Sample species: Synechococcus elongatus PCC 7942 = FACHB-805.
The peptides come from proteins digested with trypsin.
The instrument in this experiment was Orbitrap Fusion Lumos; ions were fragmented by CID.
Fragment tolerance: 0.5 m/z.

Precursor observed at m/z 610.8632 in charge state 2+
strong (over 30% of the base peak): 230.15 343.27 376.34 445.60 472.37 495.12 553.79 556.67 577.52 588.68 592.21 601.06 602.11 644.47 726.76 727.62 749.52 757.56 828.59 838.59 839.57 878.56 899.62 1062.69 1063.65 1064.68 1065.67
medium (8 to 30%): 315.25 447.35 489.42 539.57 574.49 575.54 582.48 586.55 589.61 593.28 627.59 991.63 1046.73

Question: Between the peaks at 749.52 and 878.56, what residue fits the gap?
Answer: The spacing of 129.04 matches glutamate (E), whose residue mass is 129.04.

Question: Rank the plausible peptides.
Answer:
1) [TMT6plex]-LETAIAAFR	confident

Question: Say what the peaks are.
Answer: 315.25 -> a1, 343.27 -> b1, 447.35 -> y4-NH3, 472.37 -> b2, 577.52 -> y5, 644.47 -> b4, 749.52 -> y7, 757.56 -> b5, 828.59 -> b6, 878.56 -> y8, 899.62 -> b7, 1046.73 -> b8

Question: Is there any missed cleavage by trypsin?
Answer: No site was missed.